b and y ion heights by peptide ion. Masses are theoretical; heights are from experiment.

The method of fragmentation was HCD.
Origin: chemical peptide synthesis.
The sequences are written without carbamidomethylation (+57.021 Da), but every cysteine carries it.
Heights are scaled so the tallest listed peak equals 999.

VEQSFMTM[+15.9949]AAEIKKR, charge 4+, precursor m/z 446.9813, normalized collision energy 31
175.119 526 = y_1
229.118 283 = b_2
272.700 149 = y_4++
303.214 135 = y_2
337.221 27 = y_5++
355.202 149 = y_9+++
357.177 135 = b_3
372.740 149 = y_6++
408.259 486 = y_7++
431.309 175 = y_3
444.209 175 = b_4
481.776 567 = y_8++
532.300 999 = y_9++
544.393 203 = y_4
591.277 122 = b_5
597.820 230 = y_10++
671.354 40 = y_11++
673.436 189 = y_5
714.871 27 = y_12++
744.473 189 = y_6
815.510 324 = y_7
962.545 27 = y_8

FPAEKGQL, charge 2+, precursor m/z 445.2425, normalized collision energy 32
132.102 80 = y_1
245.128 60 = b_2
315.666 40 = b_6++
316.166 20 = b_3
371.708 999 = y_7++
445.208 60 = b_4
445.277 210 = y_4
574.320 180 = y_5
630.325 30 = b_6
645.357 529 = y_6
742.409 260 = y_7

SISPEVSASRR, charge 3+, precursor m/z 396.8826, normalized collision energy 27
175.119 40 = y_1
201.123 90 = b_2
288.155 20 = b_3
338.198 50 = y_6++
402.720 40 = y_7++
451.246 250 = y_8++
494.762 999 = y_9++
551.304 20 = y_10++
576.321 20 = y_5

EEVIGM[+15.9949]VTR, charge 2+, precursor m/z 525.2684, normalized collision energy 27
175.119 30 = y_1
259.092 330 = b_2
276.167 60 = y_2
346.692 170 = y_6++
358.161 170 = b_3
375.235 80 = y_3
396.226 70 = y_7++
471.245 10 = b_4
522.270 70 = y_4
579.292 999 = y_5
692.376 430 = y_6
791.444 180 = y_7

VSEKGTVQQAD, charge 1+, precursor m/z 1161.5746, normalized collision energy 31
501.267 460 = b_5
602.314 809 = b_6
701.383 999 = b_7
829.441 709 = b_8
846.432 959 = y_8
957.500 829 = b_9
1028.537 799 = b_10

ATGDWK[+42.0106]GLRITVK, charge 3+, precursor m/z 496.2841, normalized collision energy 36
147.113 500 = y_1
173.092 320 = b_2
246.181 170 = y_2
347.229 90 = y_3
393.763 110 = y_7++
478.816 260 = y_8++
571.856 500 = y_9++
616.414 140 = y_5
629.369 210 = y_10++
657.880 599 = y_11++
708.404 120 = y_12++
729.498 60 = y_6
786.520 999 = y_7
956.625 470 = y_8
1142.704 70 = y_9

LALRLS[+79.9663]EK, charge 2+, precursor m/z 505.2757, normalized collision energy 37
147.113 999 = y_1
185.128 769 = b_2
227.660 20 = b_4++
276.155 80 = y_2
298.213 40 = b_3
413.215 60 = y_6++
454.314 609 = b_4
567.398 120 = b_5
825.423 60 = y_6
896.460 70 = y_7

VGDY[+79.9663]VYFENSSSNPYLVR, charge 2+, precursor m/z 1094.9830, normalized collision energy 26
175.119 390 = y_1
272.124 70 = b_3
274.187 360 = y_2
387.271 290 = y_3
515.154 969 = b_4
550.335 80 = y_4
614.222 809 = b_5
647.388 999 = y_5
761.430 250 = y_6
777.286 509 = b_6
848.462 270 = y_7
924.354 280 = b_7
935.495 370 = y_8
1022.527 470 = y_9
1045.449 20 = y_17++
1053.396 250 = b_8
1136.569 789 = y_10
1167.439 90 = b_9
1254.471 60 = b_10
1265.612 899 = y_11
1412.680 799 = y_12
1542.578 70 = b_13
1575.744 599 = y_13
1674.812 100 = y_14

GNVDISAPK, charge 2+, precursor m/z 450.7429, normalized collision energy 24
147.113 30 = y_1
172.072 619 = b_2
244.166 330 = y_2
271.140 110 = b_3
315.203 100 = y_3
365.211 80 = y_7++
386.167 40 = b_4
402.235 360 = y_4
422.232 20 = y_8++
499.251 20 = b_5
515.319 500 = y_5
630.346 999 = y_6
729.414 539 = y_7

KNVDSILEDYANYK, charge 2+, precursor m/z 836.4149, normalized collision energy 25
147.113 110 = y_1
310.176 150 = y_2
342.214 460 = b_3
424.219 150 = y_3
457.241 240 = b_4
495.256 90 = y_4
544.273 80 = b_5
657.357 410 = b_6
658.320 220 = y_5
715.346 90 = y_12++
770.441 190 = b_7
773.346 200 = y_6
899.483 100 = b_8
902.389 320 = y_7
1014.510 120 = b_9
1015.473 659 = y_8
1128.557 120 = y_9
1215.589 280 = y_10
1248.611 110 = b_11
1330.616 999 = y_11
1429.685 80 = y_12
1525.717 100 = b_13